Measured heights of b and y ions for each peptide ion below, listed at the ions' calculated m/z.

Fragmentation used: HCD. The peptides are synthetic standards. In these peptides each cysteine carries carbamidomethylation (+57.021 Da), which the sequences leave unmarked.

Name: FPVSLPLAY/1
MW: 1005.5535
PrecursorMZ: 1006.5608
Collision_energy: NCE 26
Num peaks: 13
245.13 4 b2
253.12 2 y2
344.20 8 b3
366.20 1 y3
431.23 12 b4
463.26 100 y4
544.31 65 b5
576.34 11 y5
641.37 4 b6
663.37 4 y6
754.45 13 b7
825.49 23 b8
859.49 3 y8

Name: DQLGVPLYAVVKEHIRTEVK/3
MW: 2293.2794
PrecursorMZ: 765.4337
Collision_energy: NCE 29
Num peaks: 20
147.11 5 y1
244.09 50 b2
246.18 2 y2
357.18 8 b3
414.20 16 b4
513.27 5 b5
632.37 2 y5
704.92 2 y12^2
745.46 1 y6
786.45 6 y13^2
842.99 1 y14^2
882.52 7 y7
891.52 100 y15^2
941.05 8 y16^2
960.54 1 b17^2
969.56 42 y17^2
1011.56 4 y8
1026.10 26 y18^2
1139.65 4 y9
1238.72 4 y10

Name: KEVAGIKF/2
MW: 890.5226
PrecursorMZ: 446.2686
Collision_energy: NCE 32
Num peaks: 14
166.09 52 y1
258.14 19 b2
268.17 5 y5^2
294.18 100 y2
357.21 14 b3
407.27 5 y3
428.25 19 b4
464.29 14 y4
485.27 33 b5
535.32 33 y5
598.36 95 b6
634.39 38 y6
726.45 10 b7
763.43 33 y7

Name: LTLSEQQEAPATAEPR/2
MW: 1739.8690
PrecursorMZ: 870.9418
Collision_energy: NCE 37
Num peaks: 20
175.12 11 y1
215.14 26 b2
272.17 96 y2
328.22 2 b3
401.21 7 y3
415.26 3 b4
471.24 1 y9^2
472.25 10 y4
544.30 3 b5
573.30 11 y5
644.34 6 y6
672.36 1 b6
741.39 100 y7
812.43 55 y8
941.47 41 y9
1069.53 28 y10
1197.59 18 y11
1326.63 10 y12
1413.66 16 y13
1526.74 3 y14

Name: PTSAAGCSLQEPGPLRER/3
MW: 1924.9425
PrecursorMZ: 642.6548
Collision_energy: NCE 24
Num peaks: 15
175.12 2 y1
199.11 22 b2
286.14 3 b3
357.18 6 b4
412.74 9 y7^2
428.21 6 b5
641.35 3 y11^2
721.36 5 y12^2
749.88 36 y13^2
785.39 32 y14^2
820.91 17 y15^2
864.43 100 y16^2
876.42 1 b17^2
914.95 41 y17^2
1102.48 2 b11

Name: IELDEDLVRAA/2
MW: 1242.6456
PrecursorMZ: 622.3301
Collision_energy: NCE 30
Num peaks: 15
161.09 2 y2
243.13 100 b2
317.19 21 y3
356.22 12 b3
416.26 14 y4
471.24 6 b4
501.27 4 y9^2
529.35 18 y5
565.79 1 y10^2
600.29 2 b5
644.37 24 y6
773.42 34 y7
888.44 56 y8
1001.53 89 y9
1130.57 21 y10

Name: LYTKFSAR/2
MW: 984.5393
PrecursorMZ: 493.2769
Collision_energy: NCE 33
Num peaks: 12
175.12 18 y1
246.16 3 y2
277.15 17 b2
304.68 7 y5^2
333.19 14 y3
355.20 18 y6^2
378.20 3 b3
436.73 29 y7^2
480.26 61 y4
608.35 35 y5
709.40 100 y6
872.46 19 y7

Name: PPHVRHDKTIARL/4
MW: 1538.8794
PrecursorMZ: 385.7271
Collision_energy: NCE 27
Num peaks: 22
195.11 3 b2
236.67 4 y4^2
280.48 1 b7^3
287.19 2 y5^2
288.20 2 y2
323.18 11 b8^3
351.24 2 y6^2
356.86 8 b9^3
359.24 47 y3
362.70 2 b6^2
408.75 1 y7^2
420.22 10 b7^2
449.27 28 y11^3
470.27 2 b12^3
472.32 37 y4
481.62 100 y12^3
484.26 22 b8^2
534.79 2 b9^2
573.37 21 y5
604.86 18 y10^2
673.39 12 y11^2
701.47 5 y6

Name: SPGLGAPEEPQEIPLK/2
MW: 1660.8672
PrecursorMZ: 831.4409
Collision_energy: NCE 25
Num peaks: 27
147.11 4 y1
185.09 4 b2
242.11 14 b3
355.20 16 b4
357.25 44 y3
412.22 9 b5
470.33 8 y4
483.26 50 b6
590.32 13 y10^2
599.38 1 y5
625.83 3 y11^2
709.35 3 b8
710.89 3 y13^2
739.40 3 y14^2
787.92 11 y15^2
824.49 15 y7
838.39 9 b9
953.53 5 y8
1082.57 2 y9
1179.63 100 y10
1192.55 5 b12
1250.66 12 y11
1305.63 22 b13
1307.68 37 y12
1420.77 1 y13
1477.79 5 y14
1515.77 1 b15

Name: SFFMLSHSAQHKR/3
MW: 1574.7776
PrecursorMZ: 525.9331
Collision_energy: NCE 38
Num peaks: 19
175.12 41 y1
235.11 49 b2
303.21 13 y2
363.70 7 y6^2
382.18 11 b3
432.23 51 y7^2
440.27 17 y3
475.75 52 y8^2
532.29 39 y9^2
568.33 15 y4
597.81 40 y10^2
639.37 36 y5
671.35 41 y11^2
726.40 100 y6
744.88 2 y12^2
863.46 34 y7
950.49 46 y8
1063.58 20 y9
1194.62 1 y10